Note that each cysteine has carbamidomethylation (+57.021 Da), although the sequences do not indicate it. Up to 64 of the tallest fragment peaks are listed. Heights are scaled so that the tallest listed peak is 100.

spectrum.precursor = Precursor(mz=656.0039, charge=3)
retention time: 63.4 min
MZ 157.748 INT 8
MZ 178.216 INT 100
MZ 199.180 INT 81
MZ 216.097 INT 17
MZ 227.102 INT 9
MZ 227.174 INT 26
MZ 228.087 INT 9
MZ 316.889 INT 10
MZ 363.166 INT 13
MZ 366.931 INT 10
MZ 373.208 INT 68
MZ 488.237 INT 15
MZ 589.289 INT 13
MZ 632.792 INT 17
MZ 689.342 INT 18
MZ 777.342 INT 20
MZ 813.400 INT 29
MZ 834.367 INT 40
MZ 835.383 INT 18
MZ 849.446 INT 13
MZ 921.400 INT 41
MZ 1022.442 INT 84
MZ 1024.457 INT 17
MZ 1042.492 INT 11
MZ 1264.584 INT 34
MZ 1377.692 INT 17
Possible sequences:
- IINTFLK[+114.0429]TSGGMTDPEK (confidence 99%)
Modifications: a diglycine remnant of ubiquitin on K7
Chemical formula: C85H140N22O29S
Monoisotopic mass: 1964.9877 Da
Mass error: +1.1 ppm
Explained intensity: 73%
Cleavages seen: 11 of 16
Residues the ladder does not order: T4-F5, G11-M12, P15-K17
Assignments:
MZ 157.748 INT 8 = unassigned
MZ 178.216 INT 100 = unassigned
MZ 199.180 INT 81 = a2
MZ 216.097 INT 17 = int NT
MZ 227.102 INT 9 = int PE
MZ 227.174 INT 26 = b2
MZ 228.087 INT 9 = unassigned
MZ 316.889 INT 10 = unassigned
MZ 363.166 INT 13 = int NTF
MZ 366.931 INT 10 = unassigned
MZ 373.208 INT 68 = y3
MZ 488.237 INT 15 = y4
MZ 589.289 INT 13 = y5
MZ 632.792 INT 17 = y11(2+)
MZ 689.342 INT 18 = y12(2+)
MZ 777.342 INT 20 = y7
MZ 813.400 INT 29 = y14(2+)
MZ 834.367 INT 40 = y8
MZ 835.383 INT 18 = unassigned
MZ 849.446 INT 13 = unassigned
MZ 921.400 INT 41 = y9
MZ 1022.442 INT 84 = y10
MZ 1024.457 INT 17 = unassigned
MZ 1042.492 INT 11 = unassigned
MZ 1264.584 INT 34 = y11
MZ 1377.692 INT 17 = b12

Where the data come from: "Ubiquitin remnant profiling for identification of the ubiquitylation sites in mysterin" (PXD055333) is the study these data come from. The sample was obtained from Homo sapiens. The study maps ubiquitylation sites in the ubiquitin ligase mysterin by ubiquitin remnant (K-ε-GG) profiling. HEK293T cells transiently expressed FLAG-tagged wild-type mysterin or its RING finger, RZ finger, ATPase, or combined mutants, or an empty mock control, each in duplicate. The sample: strain: HEK293T; material: cells; genotype: mysterin ATPase mutant (K2426A/K2775A) overexpression; extract: K-ε-GG ubiquitin remnant peptide enrichment. Proteolysis was carried out with trypsin. Tandem mass spectra were obtained on Orbitrap Fusion Lumos by means of HCD fragmentation.